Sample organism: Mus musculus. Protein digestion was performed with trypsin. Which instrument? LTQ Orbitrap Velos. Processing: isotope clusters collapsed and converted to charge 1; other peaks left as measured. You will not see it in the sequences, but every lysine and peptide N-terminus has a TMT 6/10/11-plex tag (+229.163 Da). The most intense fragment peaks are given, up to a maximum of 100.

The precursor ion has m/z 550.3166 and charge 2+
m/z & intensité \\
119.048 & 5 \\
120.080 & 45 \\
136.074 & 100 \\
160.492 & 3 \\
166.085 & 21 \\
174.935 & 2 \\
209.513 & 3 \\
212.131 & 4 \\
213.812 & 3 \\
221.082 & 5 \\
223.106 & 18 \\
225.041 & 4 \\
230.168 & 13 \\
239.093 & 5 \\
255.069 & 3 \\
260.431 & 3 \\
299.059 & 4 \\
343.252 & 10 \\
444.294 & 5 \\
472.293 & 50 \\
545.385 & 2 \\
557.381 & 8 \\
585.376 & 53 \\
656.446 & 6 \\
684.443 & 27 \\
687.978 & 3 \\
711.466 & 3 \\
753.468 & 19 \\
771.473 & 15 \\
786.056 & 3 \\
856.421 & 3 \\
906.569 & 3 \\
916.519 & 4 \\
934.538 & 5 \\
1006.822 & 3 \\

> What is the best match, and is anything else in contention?
LELVSYF
Confidence: 0.99

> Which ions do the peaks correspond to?
y1 166.085 | b1 343.252 | b2 472.293 | b3 585.376 | b4 684.443 | b5 771.473 | b6 934.538 | b5-H2O 753.468 | b6-H2O 916.519 | a2 444.294 | a3 557.381 | a4 656.446 | imm. F 120.080 | imm. Y 136.074 | intact tag 230.168

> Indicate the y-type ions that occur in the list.
y1.

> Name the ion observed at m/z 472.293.
m/z 472.293 is labelled b2, which refers to the first 2 residues (LE), charge 1+.